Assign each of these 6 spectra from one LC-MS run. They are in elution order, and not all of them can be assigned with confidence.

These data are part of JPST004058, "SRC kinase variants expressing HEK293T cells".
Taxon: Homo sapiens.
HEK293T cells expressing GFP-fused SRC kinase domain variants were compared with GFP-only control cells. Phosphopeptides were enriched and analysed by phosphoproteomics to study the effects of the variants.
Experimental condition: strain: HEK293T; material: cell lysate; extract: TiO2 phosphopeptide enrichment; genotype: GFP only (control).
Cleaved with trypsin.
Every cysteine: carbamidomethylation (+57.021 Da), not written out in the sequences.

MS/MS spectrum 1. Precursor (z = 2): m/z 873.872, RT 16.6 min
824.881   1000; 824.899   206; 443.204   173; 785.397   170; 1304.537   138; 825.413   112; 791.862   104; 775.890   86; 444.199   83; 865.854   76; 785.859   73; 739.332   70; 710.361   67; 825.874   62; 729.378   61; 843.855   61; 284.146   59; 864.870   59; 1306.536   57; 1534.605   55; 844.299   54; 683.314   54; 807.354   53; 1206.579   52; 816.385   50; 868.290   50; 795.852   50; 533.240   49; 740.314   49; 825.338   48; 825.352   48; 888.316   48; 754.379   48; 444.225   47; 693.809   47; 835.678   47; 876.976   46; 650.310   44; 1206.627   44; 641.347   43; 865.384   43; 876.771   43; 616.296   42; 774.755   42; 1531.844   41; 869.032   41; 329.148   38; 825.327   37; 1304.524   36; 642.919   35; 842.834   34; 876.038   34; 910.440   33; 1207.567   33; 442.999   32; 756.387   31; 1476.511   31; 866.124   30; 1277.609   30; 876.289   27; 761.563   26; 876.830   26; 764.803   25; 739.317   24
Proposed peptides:
1) RGNDPLTSS[Phospho]PGRS[Phospho]SR, probability 25%
2) RGNDPLTSS[Phospho]PGRSS[Phospho]R, probability 20%
3) RGNDPLTS[Phospho]SPGRS[Phospho]SR, probability 5%
4) RGNDPLTS[Phospho]SPGRSS[Phospho]R, probability 5%
Observed mass: 1745.729 Da
Annotated peaks (first sequence): b_4 = 443.20, y_6-H3PO4 = 641.35, y_6 = 739.33, b_7 = 754.38, precursor-H3PO4^2+ = 824.88, precursor-H2O^2+ = 864.87, y_7-H2O = 888.32, b_9-H3PO4 = 910.44, y_11-H3PO4 = 1206.58, y_11 = 1304.54

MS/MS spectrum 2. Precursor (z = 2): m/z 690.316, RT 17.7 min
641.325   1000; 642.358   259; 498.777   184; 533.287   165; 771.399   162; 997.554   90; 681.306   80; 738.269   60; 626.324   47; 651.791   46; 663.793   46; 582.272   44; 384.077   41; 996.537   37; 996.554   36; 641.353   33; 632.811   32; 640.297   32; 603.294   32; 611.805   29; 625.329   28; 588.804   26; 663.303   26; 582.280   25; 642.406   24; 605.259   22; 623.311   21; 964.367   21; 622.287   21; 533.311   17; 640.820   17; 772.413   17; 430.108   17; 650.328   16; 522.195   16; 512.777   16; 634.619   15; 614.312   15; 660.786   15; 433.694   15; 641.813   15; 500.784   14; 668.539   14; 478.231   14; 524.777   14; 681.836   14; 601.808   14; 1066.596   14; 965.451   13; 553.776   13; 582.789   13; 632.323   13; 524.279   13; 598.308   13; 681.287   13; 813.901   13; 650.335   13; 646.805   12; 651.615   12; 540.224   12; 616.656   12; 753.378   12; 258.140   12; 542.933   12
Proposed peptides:
1) SES[Phospho]PKEPEQLR, probability 99%
Theoretical neutral mass: 1378.6130 Da
Observed mass: 1378.617 Da
Annotated peaks: b_3 = 384.08, b_8-H3PO4^2+ = 433.69, y_8^2+ = 498.78, internal-ES[Phospho]PK = 522.20, y_9-H3PO4^2+ = 533.29, y_9^2+ = 582.28, y_5-NH3 = 625.33, b_6-H3PO4 = 640.30, precursor-H3PO4^2+ = 641.33, y_5 = 642.36, y_10^2+ = 646.81, precursor-H2O^2+ = 681.31, b_6 = 738.27, y_6-H2O = 753.38, y_6 = 771.40, b_8 = 964.37, y_8 = 996.55

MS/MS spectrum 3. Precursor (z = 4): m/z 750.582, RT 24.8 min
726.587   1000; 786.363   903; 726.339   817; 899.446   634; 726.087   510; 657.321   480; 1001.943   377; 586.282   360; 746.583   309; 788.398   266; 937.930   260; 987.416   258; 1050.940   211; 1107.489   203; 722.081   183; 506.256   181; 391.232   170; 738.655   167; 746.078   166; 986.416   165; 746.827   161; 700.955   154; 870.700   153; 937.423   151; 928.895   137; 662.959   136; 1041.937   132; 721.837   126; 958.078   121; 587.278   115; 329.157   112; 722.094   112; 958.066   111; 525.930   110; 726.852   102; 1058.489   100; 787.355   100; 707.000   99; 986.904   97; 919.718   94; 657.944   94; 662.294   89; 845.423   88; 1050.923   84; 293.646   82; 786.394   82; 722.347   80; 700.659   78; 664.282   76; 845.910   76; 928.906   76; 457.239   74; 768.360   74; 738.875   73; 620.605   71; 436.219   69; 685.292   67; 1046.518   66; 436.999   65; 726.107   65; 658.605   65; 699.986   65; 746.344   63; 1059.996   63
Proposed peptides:
1) KGAAEEAELEDS[Phospho]DDEEKPVKQDDFPK, probability 90%
Theoretical neutral mass: 2998.2969 Da
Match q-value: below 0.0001
Protein: Tuftelin-interacting protein 11 (TFIP11, Q9UBB9)
Observed mass: 2998.299 Da
Annotated peaks: b_6^2+ = 293.65, b_7^2+ = 329.16, y_3 = 391.23, b_5 = 457.24, y_4 = 506.26, b_6 = 586.28, b_7 = 657.32, y_16^3+ = 657.94, b_13-H3PO4^2+ = 664.28, y_17^3+ = 700.96, precursor-H3PO4^4+ = 726.09, precursor-H3PO4^4+ isotope = 726.34, precursor-H3PO4^4+ 2nd isotope = 726.59, y_18^3+ = 738.66, precursor-H2O^4+ = 746.08, b_8-H2O = 768.36, b_8 = 786.36, b_9 = 899.45, y_15^2+ = 928.91, y_16-H3PO4^2+ = 937.42, y_16-H3PO4^2+ isotope = 937.93, y_16^2+ = 986.42, y_17-H3PO4^2+ = 1001.94, y_17-H2O^2+ = 1041.94, y_17^2+ = 1050.94, y_18-H3PO4^2+ = 1058.49, y_18^2+ = 1107.49

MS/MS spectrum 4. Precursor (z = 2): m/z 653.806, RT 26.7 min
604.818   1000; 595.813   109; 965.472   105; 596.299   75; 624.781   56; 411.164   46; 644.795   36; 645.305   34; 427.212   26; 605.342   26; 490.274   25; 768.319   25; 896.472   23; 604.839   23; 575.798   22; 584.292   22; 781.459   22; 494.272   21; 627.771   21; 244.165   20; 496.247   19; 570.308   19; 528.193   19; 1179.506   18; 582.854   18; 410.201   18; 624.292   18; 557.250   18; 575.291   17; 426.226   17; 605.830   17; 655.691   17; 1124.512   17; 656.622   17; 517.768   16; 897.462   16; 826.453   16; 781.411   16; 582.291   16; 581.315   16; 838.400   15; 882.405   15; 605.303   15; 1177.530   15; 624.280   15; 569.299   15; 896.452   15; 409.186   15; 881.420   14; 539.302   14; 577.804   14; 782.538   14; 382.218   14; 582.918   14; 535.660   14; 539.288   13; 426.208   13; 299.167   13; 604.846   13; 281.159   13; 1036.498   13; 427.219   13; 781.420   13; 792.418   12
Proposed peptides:
1) ADPEKAVQGS[Phospho]PK, probability 90%
Theoretical neutral mass: 1305.5966 Da
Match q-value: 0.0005
Protein: Homeobox protein ARX (ARX, Q96QS3)
Observed mass: 1305.597 Da
Annotated peaks: y_2 = 244.17, y_6-H3PO4^2+ = 299.17, y_3 = 411.16, y_11-H3PO4^2+ = 569.30, precursor-H3PO4^2+ = 604.82, precursor-H2O^2+ = 644.80, precursor-NH3^2+ = 645.31, b_9 = 896.45, b_9 isotope = 897.46, b_10-H3PO4 = 965.47

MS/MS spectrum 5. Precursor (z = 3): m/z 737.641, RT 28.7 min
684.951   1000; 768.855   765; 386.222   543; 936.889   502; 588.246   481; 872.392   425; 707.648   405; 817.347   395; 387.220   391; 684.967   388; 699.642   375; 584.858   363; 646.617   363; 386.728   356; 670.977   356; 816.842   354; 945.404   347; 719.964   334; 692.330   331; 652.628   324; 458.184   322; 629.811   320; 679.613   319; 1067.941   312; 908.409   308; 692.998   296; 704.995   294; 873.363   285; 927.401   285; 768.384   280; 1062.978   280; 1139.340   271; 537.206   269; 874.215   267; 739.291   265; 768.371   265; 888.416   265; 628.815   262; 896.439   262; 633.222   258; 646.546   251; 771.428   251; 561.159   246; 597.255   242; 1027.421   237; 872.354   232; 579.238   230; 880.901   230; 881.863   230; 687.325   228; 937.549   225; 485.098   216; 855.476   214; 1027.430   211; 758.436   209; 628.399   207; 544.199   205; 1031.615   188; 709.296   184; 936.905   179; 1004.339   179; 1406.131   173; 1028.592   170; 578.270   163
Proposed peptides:
1) SAYQEYDSDS[Phospho]DVPEELKR, probability 35%
2) SAYQEYDS[Phospho]DSDVPEELKR, probability 20%
Observed mass: 2209.901 Da
Annotated peaks (first sequence): y_6^2+ = 386.22, b_5 = 579.24, y_11-H3PO4^2+ = 628.82, y_16^3+ = 684.95, precursor-H3PO4^3+ = 705.00, y_6 = 771.43, y_13^2+ = 816.84, y_13^2+ isotope = 817.35, y_14-H2O^2+ = 872.35, y_15-NH3^2+ = 936.89, y_15^2+ = 945.40

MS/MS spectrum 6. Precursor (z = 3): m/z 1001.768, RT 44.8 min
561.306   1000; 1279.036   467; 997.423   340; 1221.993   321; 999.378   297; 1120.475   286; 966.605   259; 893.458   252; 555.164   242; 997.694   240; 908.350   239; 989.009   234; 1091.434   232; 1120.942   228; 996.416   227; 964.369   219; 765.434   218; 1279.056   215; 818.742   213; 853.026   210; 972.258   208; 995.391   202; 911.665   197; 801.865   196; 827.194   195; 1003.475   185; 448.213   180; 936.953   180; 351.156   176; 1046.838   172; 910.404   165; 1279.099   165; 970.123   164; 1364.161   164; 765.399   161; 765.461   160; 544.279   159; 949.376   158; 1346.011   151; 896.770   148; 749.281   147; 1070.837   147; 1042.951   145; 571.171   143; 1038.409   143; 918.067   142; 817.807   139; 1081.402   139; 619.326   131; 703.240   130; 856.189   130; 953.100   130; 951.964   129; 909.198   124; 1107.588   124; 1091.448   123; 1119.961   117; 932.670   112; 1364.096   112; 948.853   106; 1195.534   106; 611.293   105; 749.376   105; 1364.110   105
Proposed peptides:
1) YNAVLGFGALTPTS[Phospho]PQSSHPDS[Phospho]PENEK, probability 30%
2) YNAVLGFGALTPTSPQSS[Phospho]HPDS[Phospho]PENEK, probability 25%
3) YNAVLGFGALTPTSPQS[Phospho]SHPDS[Phospho]PENEK, probability 20%
Observed mass: 3002.282 Da
Annotated peaks (first sequence): b_4 = 448.21, b_5-NH3 = 544.28, b_5 = 561.31, b_7 = 765.40, b_9 = 893.46, y_16^2+ = 948.85, y_8 = 995.39, y_17^2+ = 999.38, y_19^2+ = 1091.43, b_11 = 1107.59, y_20^2+ = 1119.96, y_22^2+ = 1221.99, y_24-H3PO4^2+ = 1279.10